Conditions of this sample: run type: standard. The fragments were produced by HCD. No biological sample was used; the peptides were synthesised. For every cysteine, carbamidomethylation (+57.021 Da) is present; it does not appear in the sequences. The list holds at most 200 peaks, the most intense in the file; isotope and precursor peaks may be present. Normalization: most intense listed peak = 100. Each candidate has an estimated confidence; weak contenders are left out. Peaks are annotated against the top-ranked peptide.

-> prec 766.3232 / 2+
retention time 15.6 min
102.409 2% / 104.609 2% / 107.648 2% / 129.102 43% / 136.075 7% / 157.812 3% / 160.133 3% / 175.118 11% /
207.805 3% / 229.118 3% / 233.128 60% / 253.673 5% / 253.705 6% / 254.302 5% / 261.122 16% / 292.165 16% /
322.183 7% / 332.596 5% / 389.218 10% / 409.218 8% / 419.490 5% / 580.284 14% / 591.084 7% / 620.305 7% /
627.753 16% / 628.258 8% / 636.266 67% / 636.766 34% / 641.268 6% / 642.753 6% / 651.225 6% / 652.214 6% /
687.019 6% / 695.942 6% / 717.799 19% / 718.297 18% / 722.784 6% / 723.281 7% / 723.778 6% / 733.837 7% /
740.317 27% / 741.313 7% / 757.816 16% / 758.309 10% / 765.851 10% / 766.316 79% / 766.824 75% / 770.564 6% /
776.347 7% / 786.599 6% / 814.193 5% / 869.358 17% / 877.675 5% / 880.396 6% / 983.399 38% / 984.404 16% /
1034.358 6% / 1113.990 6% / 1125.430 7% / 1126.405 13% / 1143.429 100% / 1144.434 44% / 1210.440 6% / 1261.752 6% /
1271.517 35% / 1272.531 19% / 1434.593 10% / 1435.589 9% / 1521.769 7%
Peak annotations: {"175.118": "y1 +R", "322.183": "y2 +F", "409.218": "y3 +S", "580.284": "y5 +GN", "740.317": "y6 +C", "869.358": "y7 +E", "983.399": "y8 +N", "1143.429": "y9 +C", "1271.517": "y10 +K", "636.266": "y10++", "1434.593": "y11 +Y", "717.799": "y11++", "261.122": "b2 +PY", "389.218": "b3 +K", "723.281": "y6-NH3", "1125.430": "y9-H2O", "1126.405": "y9-NH3", "627.753": "y10-NH3++", "233.128": "a2", "757.816": "parent-NH3++", "292.165": "internal YK", "136.075": "Imm-Y", "628.258": "y10-NH3++ iso1", "636.766": "y10++ iso1", "718.297": "y11++ iso1", "984.404": "y8 iso1", "1144.434": "y9 iso1", "1272.531": "y10 iso1", "1435.589": "y11 iso1"}
First choice: PYKCNECGNSFR
Probability correct: 99%
Modified residues: only the fixed ones; Chemical formula: C63H94N20O21S2; Precursor mass error: -1.7 ppm; Matched intensity: 62%; Backbone bonds with an ion: 10 of 11; Order taken from the database: G8-N9